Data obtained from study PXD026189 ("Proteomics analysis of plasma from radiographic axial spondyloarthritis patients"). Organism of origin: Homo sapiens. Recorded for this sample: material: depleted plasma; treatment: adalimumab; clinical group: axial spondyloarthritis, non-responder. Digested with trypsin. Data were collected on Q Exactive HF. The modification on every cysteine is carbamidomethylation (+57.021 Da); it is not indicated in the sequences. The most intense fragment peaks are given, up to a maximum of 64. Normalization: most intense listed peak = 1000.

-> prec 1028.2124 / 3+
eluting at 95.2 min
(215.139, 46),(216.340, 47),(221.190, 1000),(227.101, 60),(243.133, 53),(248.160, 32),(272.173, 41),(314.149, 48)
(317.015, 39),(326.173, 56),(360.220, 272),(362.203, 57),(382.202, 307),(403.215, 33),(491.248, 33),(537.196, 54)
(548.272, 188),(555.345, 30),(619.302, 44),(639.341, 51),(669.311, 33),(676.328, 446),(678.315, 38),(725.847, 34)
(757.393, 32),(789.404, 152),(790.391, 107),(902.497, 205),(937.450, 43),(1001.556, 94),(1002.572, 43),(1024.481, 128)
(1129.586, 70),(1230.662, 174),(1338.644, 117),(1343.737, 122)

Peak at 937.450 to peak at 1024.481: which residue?
Spacing 87.031 -> serine (S), residue mass 87.032.

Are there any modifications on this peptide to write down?
Yep: oxidation on M6.

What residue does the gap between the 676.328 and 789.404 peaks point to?
The gap comes to 113.076. The residue that fits is leucine or isoleucine (L/I), residue mass 113.084.

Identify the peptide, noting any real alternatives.
KVETNM[Oxidation]AFSPFSIASLLTQVLLGAGENTK
How sure: 99%

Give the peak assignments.
248.16 = y2+ +TK | 362.20 = y3+ +N | 491.25 = y4+ +E | 548.27 = y5+ +G | 619.30 = y6+ +A | 676.33 = y7+ +G | 789.40 = y8+ +L | 902.50 = y9+ +L | 1001.56 = y10+ +V | 1230.66 = y12+ +TQ | 1343.74 = y13+ +L | 790.39 = b7+ | 937.45 = b8+ +F | 1024.48 = b9+ +S | 678.32 = b12++ +PFS | 669.31 = b12-H2O++ | 725.85 = b13-H2O++ | 215.14 = int. LT